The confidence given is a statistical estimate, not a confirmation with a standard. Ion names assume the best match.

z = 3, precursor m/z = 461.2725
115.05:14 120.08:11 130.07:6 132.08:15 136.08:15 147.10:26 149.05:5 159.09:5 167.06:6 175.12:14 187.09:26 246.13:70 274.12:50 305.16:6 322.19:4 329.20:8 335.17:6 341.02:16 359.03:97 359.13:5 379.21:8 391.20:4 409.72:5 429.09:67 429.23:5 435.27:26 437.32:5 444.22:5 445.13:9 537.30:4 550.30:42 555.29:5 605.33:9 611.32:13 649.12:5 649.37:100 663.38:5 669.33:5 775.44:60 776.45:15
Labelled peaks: 175.12 -> y1 +R, 329.20 -> y3 +GP, 444.22 -> y4 +D, 669.33 -> y6 +PQ, 335.17 -> y6++, 437.32 -> b4, 136.08 -> immonium Y
Proposed peptides: {"IPLLLYPQDGPR": "75%"}
Neutral mass: 1380.796 Da

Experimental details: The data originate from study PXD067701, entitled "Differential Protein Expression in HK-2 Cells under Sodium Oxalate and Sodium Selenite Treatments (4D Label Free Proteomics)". Sample: Homo sapiens. Sample details: strain: HK-2; material: cells. enzyme=trypsin. Instrument: Q Exactive (fragmentation by HCD).